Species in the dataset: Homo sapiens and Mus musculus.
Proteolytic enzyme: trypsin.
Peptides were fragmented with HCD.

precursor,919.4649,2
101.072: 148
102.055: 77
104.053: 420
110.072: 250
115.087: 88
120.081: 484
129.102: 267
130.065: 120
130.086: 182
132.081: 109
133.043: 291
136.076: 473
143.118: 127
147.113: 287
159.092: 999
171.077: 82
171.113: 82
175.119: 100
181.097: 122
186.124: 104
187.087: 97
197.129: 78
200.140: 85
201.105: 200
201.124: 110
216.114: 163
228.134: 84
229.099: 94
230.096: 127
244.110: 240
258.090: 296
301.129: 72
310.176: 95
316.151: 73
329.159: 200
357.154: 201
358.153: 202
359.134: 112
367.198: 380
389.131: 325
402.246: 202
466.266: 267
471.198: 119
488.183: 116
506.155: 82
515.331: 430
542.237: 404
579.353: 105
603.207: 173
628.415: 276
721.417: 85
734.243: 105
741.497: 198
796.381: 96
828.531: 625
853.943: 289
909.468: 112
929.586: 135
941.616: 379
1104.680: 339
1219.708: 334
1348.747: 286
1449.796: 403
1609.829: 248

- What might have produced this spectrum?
  MPC[+57.0215]TEDYLSLILNRL
Probability: 99%

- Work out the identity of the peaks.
  402.246  y3+
515.331  y4+
628.415  y5+
741.497  y6+
828.531  y7+
941.616  y8+
1104.680  y9+
1219.708  y10+
1348.747  y11+
1449.796  y12+
1609.829  y13+
853.943  y14++
229.099  b2+
389.131  b3+
734.243  b6+
201.105  a2+
200.140  int. LN-CO
201.124  int. LS
228.134  int. LN
230.096  int. PC[+57.0215]-CO
258.090  int. PC[+57.0215]
488.183  int. PC[+57.0215]TE
506.155  int. C[+57.0215]TED
603.207  int. PC[+57.0215]TED
102.055  immonium E
104.053  immonium M
133.043  immonium C(cam)
136.076  immonium Y